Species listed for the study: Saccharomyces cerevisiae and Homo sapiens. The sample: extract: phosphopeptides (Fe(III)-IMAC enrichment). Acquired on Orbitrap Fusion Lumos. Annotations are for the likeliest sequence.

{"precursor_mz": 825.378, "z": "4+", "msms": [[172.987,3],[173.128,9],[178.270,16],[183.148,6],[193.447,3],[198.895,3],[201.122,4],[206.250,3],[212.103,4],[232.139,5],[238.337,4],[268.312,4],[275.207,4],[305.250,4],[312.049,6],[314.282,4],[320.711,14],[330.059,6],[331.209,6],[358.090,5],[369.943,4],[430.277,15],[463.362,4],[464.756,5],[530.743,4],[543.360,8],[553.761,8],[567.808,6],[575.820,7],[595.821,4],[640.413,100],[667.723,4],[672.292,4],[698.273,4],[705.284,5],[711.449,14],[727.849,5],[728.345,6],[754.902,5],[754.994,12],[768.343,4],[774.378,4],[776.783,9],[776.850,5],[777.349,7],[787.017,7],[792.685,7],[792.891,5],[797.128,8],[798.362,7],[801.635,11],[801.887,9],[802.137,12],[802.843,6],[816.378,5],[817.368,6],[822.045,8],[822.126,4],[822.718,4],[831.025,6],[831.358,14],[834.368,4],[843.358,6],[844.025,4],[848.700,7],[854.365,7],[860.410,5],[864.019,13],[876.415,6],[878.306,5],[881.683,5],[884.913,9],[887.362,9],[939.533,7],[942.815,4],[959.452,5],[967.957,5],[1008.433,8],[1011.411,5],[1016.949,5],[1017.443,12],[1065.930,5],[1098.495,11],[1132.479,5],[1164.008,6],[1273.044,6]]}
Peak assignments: no assignments
Candidates: not identified
Measured neutral mass: 3297.483 Da